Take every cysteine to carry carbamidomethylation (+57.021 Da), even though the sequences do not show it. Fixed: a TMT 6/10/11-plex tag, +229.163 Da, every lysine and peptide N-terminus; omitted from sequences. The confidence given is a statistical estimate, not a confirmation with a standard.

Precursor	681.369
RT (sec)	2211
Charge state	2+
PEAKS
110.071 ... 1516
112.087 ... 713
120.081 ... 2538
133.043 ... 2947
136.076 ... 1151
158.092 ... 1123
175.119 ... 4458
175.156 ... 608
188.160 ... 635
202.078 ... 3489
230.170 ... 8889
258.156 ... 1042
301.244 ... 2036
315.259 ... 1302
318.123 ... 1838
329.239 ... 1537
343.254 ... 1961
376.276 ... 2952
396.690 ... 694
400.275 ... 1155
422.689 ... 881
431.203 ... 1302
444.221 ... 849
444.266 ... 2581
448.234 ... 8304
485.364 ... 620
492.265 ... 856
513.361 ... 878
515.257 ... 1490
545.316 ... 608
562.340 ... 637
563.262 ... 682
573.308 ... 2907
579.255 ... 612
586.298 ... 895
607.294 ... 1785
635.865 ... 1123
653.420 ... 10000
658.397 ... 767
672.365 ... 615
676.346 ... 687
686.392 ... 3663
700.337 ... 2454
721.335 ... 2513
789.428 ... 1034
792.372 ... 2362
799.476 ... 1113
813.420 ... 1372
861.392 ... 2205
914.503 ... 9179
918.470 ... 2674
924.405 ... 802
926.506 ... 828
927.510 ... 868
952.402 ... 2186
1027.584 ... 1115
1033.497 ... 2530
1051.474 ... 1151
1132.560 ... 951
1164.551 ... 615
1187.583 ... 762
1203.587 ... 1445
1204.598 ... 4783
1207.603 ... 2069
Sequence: VDEILDLCR
Estimated probability: 99%
PTMs: only the fixed ones
Molecular formula: C55[13C]4H101N14[15N]O19S
Monoisotopic mass: 1360.7223 Da
Explained intensity: 49%
Neutral mass: 1360.723 Da
Residues whose order the peaks leave open: none
Marked peaks:
112.087 imm. R-NH3
133.043 imm. C(cam)
158.092 y1-NH3
175.119 y1
230.170 tag ion
301.244 a1
318.123 y2-NH3
329.239 b1
431.203 y3-NH3
444.266 b2
448.234 y3
545.316 a3
563.262 y4
573.308 b3
658.397 a4
672.365 parent-H2O^2+
676.346 y5
686.392 b4
789.428 y6
799.476 b5
914.503 b6
918.470 y7
1027.584 b7
1033.497 y8
Likely co-fragmented peptide: FDDNACVLLNAAGEM(ox)R (3+), giving b2 492.265, y5 579.255, b3 607.294, b4 721.335, b5 792.372, b6 952.402, b7 1051.474, b8 1164.551

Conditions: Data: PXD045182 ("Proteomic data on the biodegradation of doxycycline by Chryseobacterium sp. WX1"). Sample species: Chryseobacterium sp. P567. Proteins were cut into peptides with trypsin. Acquisition details: instrument Orbitrap Exploris 480, fragmentation HCD.